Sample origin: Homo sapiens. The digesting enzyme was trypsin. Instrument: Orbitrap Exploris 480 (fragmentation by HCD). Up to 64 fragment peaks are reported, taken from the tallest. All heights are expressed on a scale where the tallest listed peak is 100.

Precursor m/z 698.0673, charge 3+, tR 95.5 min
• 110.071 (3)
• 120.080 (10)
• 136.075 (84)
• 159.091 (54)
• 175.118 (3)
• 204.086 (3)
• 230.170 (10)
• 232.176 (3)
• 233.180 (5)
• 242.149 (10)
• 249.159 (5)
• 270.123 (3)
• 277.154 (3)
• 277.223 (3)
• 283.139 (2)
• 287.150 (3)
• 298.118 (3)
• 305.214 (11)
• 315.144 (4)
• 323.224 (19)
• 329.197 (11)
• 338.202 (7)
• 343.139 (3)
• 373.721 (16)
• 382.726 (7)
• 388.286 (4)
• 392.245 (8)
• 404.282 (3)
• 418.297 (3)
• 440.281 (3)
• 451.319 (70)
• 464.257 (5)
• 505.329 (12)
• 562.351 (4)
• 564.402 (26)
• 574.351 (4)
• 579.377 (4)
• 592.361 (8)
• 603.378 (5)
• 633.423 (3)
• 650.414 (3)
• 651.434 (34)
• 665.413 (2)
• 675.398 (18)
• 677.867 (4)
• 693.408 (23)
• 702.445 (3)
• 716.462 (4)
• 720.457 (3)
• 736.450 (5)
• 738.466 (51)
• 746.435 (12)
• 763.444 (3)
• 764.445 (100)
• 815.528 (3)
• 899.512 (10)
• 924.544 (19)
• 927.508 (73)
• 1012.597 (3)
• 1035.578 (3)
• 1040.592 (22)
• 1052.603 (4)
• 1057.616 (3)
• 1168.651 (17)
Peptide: (+304.21)-SISTAYLQWSSLK(+304.21), high
Monoisotopic mass: 2091.1861 Da; Explained intensity: 81%; Cleavages seen: 12 of 12; Neutral mass: 2091.180 Da; Order not shown by the fragments: none
Assignments:
136.075  immonium Y
159.091  immonium W
242.149  internal-LQ
249.159  internal-YL-CO
277.154  internal-YL
287.150  internal-QW-CO
305.214  intact tag
315.144  internal-QW
392.245  b1
451.319  y1
505.329  b2
564.402  y2
574.351  b3-H2O
592.361  b3
633.423  y3-H2O
651.434  y3
665.413  a4
675.398  b4-H2O
693.408  b4
720.457  y4-H2O
736.450  a5
738.466  y4
746.435  b5-H2O
764.445  b5
899.512  a6
924.544  y5
927.508  b6
1012.597  a7
1035.578  y6-NH3
1040.592  b7
1052.603  y6
1168.651  b8